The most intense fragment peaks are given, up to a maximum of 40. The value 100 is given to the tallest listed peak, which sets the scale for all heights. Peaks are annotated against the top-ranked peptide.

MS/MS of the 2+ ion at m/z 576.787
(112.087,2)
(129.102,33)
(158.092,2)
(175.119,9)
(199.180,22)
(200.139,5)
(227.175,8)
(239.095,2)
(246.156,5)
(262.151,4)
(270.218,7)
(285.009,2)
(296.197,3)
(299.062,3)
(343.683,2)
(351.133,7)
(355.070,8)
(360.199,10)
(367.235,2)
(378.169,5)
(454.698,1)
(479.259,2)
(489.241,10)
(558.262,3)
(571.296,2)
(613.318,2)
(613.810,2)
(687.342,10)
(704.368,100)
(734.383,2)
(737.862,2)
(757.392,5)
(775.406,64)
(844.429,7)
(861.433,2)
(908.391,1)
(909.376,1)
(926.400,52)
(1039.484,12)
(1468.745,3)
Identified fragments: 175.119: y1, 246.156: y2, 360.199: y3, 489.241: y4, 704.368: y6, 775.406: y7, 926.400: y8, 1039.484: y9, 227.175: b2, 378.169: b3, 158.092: y1-NH3, 558.262: y5-H2O, 687.342: y6-NH3, 343.683: y6-H2O^2, 757.392: y7-H2O, 908.391: y8-H2O, 909.376: y8-NH3, 454.698: y8-H2O^2, 199.180: a2, 200.139: int AK, 351.133: int C[Trioxidation]AK, 112.087: imm. R-NH3
Match: ILC[Trioxidation]AKSENAR
Certainty: highly likely, 90%
Mods: trioxidation on C3
Formula: C45H81N15O18S
Monoisotopic mass: 1151.5605 Da
Intensity explained: 80%
Bonds covered: 8 of 9
Precursor neutral mass: 1151.559 Da

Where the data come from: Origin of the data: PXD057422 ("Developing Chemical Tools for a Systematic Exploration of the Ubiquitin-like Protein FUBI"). Derived from Homo sapiens. Sample details: strain: HEK293T; material: cell lysate pulldown; extract: neutravidin affinity pulldown. Cleavage enzyme: trypsin. These spectra were measured on Orbitrap Exploris 480. Fragments with a clear isotope pattern were recalculated as singly charged ions.